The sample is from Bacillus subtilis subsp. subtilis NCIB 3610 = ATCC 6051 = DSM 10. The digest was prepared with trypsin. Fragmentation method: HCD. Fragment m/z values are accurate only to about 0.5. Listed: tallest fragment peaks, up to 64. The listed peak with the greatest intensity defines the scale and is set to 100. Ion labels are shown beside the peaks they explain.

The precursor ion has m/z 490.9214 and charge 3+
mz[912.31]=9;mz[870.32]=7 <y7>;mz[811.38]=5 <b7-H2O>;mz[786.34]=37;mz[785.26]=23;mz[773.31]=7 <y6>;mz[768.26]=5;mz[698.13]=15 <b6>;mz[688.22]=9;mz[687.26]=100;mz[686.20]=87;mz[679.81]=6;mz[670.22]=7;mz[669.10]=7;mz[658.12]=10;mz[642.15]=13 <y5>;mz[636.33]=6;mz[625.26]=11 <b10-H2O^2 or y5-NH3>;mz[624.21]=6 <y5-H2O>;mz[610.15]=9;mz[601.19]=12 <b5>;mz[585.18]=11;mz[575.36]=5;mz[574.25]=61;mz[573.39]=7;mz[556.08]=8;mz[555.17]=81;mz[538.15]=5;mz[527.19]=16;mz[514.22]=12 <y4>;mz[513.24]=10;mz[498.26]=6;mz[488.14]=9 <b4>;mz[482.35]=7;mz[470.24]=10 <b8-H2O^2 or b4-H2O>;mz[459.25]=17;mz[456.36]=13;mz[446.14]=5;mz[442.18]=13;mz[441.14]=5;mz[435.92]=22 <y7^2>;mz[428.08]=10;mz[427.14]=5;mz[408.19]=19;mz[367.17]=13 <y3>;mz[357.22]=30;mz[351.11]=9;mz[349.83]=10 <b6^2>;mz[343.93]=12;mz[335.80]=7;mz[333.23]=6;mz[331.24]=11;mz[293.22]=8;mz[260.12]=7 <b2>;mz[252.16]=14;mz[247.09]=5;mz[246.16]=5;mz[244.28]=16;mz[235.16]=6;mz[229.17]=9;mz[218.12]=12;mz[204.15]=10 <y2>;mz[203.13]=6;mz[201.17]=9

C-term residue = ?
Lysine [K].

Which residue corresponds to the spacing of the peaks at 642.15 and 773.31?
Measured gap 131.16 versus residue mass 131.04: a match to methionine (M).

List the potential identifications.
MKIDIPMQFYGK, probability 0.99